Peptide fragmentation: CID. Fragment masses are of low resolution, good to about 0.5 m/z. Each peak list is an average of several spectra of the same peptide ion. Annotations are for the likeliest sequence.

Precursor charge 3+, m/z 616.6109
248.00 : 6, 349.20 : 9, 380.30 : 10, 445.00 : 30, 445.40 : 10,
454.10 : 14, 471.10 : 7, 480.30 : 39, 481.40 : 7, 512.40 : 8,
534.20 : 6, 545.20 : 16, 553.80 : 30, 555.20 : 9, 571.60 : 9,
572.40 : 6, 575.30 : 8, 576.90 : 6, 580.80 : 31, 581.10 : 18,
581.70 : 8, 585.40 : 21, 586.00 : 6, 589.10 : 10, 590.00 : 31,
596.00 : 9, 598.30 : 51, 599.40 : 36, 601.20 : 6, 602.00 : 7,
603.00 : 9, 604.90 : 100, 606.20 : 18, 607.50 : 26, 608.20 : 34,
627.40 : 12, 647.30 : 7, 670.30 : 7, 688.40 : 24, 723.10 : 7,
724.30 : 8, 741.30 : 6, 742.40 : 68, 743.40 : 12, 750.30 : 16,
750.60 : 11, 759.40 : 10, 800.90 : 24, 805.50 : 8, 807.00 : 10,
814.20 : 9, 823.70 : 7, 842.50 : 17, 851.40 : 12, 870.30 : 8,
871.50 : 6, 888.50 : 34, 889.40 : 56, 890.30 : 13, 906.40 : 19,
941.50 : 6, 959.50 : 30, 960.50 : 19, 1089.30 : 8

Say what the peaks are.
349.20 is y3 +TTK, 512.40 is y4 +Y, 627.40 is y5 +D, 742.40 is y6 +D, 889.40 is y7 +F, 580.80 is y10^2+ +AEA, 823.70 is y14^2+, 575.30 is b5, 688.40 is b6 +I, 759.40 is b7 +A, 888.50 is b8 +E, 445.00 is b8^2+, 959.50 is b9 +A, 480.30 is b9^2+, 553.80 is b10^2+ +F, 750.30 is b13^2+ +DDY, 800.90 is b14^2+ +T, 851.40 is b15^2+ +T, 724.30 is y6-18, 670.30 is b6-18, 941.50 is b9-18, 842.50 is b15-18^2+, 743.40 is y6 M+1, 890.30 is y7 M+1

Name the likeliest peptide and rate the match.
  TTDEQIAEAFDDYTTK 99%

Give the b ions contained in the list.
b5, b6, b7, b8, b9, b10, b13, b14 and b15.